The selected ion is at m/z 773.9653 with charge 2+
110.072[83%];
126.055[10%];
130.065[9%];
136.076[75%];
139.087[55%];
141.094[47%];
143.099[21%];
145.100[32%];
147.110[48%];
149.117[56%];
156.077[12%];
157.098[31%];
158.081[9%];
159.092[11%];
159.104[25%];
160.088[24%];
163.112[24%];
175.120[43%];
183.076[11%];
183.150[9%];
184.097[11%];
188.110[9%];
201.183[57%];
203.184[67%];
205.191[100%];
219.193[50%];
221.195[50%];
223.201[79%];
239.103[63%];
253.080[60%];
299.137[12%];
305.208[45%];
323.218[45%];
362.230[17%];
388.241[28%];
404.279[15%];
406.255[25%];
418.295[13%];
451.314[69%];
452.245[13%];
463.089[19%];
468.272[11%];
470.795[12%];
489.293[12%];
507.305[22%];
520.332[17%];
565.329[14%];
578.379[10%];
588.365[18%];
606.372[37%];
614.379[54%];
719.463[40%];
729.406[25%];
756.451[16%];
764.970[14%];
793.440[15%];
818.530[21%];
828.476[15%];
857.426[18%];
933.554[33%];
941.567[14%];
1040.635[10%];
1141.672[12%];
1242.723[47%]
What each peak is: 136.076 Imm-Y | 406.255 b1 | 451.314 y1 | 489.293 b2-H2O | 507.305 b2 | 578.379 a3 | 588.365 b3-H2O | 606.372 b3 | 614.379 y2 | 719.463 b4 | 729.406 y3 | 764.970 precursor-H2O++ | 818.530 b5 | 828.476 y4 | 933.554 b6 | 941.567 y5 | 1040.635 y6 | 1141.672 y7
Suggested sequence: (itraq8)-TTVLVDYK(itraq8), probability 99%
Modified residues: an iTRAQ 8-plex tag on the N-terminus and an iTRAQ 8-plex tag on K8
Matched intensity: 26%
From protein: Calx-beta domain-containing protein (C7M84_009545, A0A3R7PHL7)
Location: 368-375
Order not fixed by the main ion series: none

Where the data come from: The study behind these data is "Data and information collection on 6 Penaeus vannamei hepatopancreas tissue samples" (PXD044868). Species: Penaeus vannamei. Recorded for this sample: material: hepatopancreas; treatment: white spot syndrome virus infection; time: 12 h post infection. The digest was prepared with trypsin. What were the spectra measured on? Q Exactive HF.